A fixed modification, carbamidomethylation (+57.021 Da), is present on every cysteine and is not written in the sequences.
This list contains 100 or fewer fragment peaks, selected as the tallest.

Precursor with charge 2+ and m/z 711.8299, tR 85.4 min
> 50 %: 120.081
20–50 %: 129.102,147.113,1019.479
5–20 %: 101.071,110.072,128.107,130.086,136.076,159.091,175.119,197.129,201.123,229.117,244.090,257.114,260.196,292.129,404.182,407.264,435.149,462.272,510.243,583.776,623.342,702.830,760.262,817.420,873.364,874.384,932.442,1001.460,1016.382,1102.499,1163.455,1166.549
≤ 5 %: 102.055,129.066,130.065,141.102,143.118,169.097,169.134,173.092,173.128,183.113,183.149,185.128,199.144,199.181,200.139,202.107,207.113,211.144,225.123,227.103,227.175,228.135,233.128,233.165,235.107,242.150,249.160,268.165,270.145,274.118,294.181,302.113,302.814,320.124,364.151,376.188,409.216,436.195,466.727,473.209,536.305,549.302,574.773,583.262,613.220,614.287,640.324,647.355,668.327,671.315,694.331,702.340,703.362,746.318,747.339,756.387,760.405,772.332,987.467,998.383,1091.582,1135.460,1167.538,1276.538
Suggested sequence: [Formyl]-DLFSDGHSEFLK (0.85) or none of these (0.15)
Mods: formylation on the N-terminus; Formula: C64H91N15O22; Error: -0.7 ppm; Share of listed intensity explained: 57%; Protein: Protein disulfide-isomerase A3 (Pdia3, P27773); Location: 162-173; Measured neutral mass: 1421.645 Da
Identified fragments:
- y1, 147.113
- y2, 260.196
- y3, 407.264
- y4, 536.305
- y5, 623.342
- y6, 760.405
- y7, 817.420
- y7^2+, 409.216
- y8, 932.442
- y8^2+, 466.727
- y9, 1019.479
- y9^2+, 510.243
- y10, 1166.549
- y10^2+, 583.776
- y11^2+, 640.324
- b2, 257.114
- b3, 404.182
- b9, 1016.382
- b10, 1163.455
- b11, 1276.538
- y1-H2O, 129.102
- y1-NH3, 130.086
- y9-H2O, 1001.460
- y10-H2O^2+, 574.773
- b4-H2O, 473.209
- b9-H2O, 998.383
- a2, 229.117
- a3, 376.188
- prec-H2O^2+, 702.830
- FS-CO internal, 207.113
- FS internal, 235.107
- SEF internal, 364.151
- E immonium, 102.055
- H immonium, 110.072
- F immonium, 120.081

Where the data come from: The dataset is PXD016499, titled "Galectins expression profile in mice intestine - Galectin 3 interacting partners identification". Source organism: Mus musculus. Conditions of this sample: strain: C57BL/6; material: jejunum enterocytes. Enzyme: trypsin. Dissociation method: HCD.